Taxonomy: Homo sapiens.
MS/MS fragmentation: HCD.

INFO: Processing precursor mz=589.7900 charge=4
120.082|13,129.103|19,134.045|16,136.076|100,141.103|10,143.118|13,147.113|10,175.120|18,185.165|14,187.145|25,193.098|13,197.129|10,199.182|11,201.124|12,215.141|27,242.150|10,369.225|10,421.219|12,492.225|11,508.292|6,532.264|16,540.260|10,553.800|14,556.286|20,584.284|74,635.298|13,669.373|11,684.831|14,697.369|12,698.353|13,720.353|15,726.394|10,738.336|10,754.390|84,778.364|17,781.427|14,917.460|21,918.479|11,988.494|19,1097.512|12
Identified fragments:
136.076  Y immonium
754.390  b(6)+
584.284  b(4)+
215.141  TI internal
187.145  TI-CO internal
917.460  b(7)+
556.286  a(4)+
988.494  b(8)+
134.045  y(1)+
532.264  y(5)+
720.353  y(14)++
684.831  y(13)++
120.082  F immonium
635.298  y(12)++
1097.512  y(10)+
201.124  VT internal
697.369  b(5)+
421.219  b(3)+
669.373  a(5)+
197.129  TI-H2O internal
726.394  a(6)+
738.336  y(7)-H2O+
Candidate: RYTYLGYAVTAGHFSHPSTID (confidence 0.99)
Modifications: none
Calculated mass: 2355.1284 Da
Intensity explained: 71%
Bond coverage: 10 of 20
From protein: Integrin alpha-9 (ITGA9, Q13797)